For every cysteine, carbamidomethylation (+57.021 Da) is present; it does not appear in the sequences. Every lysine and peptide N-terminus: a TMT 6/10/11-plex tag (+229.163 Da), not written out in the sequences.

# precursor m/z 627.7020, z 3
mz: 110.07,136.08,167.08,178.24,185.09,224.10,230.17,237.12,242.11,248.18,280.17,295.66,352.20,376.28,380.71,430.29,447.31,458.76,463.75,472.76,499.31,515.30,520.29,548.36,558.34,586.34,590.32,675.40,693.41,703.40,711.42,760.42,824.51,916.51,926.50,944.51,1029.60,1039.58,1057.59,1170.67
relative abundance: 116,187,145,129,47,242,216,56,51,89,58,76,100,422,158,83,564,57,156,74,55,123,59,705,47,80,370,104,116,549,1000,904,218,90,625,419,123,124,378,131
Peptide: SLCLGPSLIYTAK, 99%
Elemental formula: C80[13C]8H147N17[15N]2O23S
Calculated monoisotopic mass: 1880.0847 Da
Error: -0.3 ppm
Intensity explained: 85%
Backbone bonds with an ion: 10 of 12
Precursor neutral mass: 1880.084 Da
Residues the ladder does not order: S1-L2, P6-S7
Fragment assignments: 711.42 is y4 | 760.42 is b5 | 548.36 is y3 | 926.50 is b7-18 | 447.31 is y2 | 703.40 is b4 | 376.28 is y1 | 944.51 is b7 | 1057.59 is b8 | 590.32 is b3 | 224.10 is internal-GPS-18 | 824.51 is y5 | 230.17 is tag ion | 136.08 is imm. Y | 167.08 is internal-PS-18 | 1170.67 is b9 | 1039.58 is b8-18 | 1029.60 is a8 | 693.41 is y4-18 | 675.40 is a4 | 916.51 is a7 | 430.29 is b2 | 242.11 is internal-GPS | 185.09 is internal-PS

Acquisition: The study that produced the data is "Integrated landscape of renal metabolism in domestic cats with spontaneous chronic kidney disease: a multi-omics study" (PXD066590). Sample from Felis catus. Experimental condition: material: kidney medulla. The digestion used trypsin. The mass spectrometer used for acquisition was Orbitrap Fusion Lumos.